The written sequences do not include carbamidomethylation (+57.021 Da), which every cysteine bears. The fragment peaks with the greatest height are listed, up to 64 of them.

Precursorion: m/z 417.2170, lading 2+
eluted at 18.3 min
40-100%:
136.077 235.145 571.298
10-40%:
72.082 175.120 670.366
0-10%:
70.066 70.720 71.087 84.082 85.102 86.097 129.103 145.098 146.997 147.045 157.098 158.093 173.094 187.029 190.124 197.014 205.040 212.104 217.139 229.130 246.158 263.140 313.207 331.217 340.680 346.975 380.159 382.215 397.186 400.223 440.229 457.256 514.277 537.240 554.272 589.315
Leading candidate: YVGGPNAR 99%
Mass error: +0.4 ppm
Explained intensity: 88%
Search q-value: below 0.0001
Residues the ladder does not order: P5-N6
Assigned peaks: y6 571.298 | Imm-Y 136.077 | a2 235.145 | Imm-V 72.082 | y1 175.120 | y7 670.366 | b2 263.140 | y5 514.277 | y4 457.256 | y6-17 554.272 | y4^2 229.130 | Imm-P 70.066 | int. PN 212.104 | y4-17 440.229 | y1-17 158.093 | int. VG-28 129.103 | y2 246.158 | int. VG 157.098

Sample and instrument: The peptides result from digestion with trypsin. MS instrument: Q Exactive.